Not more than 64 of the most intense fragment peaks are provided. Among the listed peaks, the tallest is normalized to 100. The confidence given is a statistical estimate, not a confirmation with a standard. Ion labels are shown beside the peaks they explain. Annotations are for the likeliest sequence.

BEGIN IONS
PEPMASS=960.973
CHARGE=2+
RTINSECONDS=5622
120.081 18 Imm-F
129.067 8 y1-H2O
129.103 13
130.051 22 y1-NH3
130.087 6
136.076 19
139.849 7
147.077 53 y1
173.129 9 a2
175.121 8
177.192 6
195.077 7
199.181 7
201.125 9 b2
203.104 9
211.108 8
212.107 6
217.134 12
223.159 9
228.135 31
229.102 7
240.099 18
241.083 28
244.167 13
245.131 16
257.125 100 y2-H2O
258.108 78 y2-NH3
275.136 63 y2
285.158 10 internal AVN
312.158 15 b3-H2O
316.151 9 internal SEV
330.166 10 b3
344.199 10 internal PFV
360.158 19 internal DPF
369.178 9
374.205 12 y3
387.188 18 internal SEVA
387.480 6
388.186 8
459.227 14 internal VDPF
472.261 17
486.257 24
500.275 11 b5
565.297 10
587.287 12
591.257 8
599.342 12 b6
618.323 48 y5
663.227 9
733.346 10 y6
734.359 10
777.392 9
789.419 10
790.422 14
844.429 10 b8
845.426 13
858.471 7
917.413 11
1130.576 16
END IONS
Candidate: ISEVAVNMSSAVDPFVQQ, probability 99%
Mods: none
Chemical formula: C83H133N21O29S
Explained intensity: 57%
Cleavages seen: 10 of 17
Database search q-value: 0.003
Termini: one end was not made by the enzyme

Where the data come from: The analysed material came from Marchantia polymorpha. Digest: trypsin. Instrument = Q Exactive; fragmentation = HCD.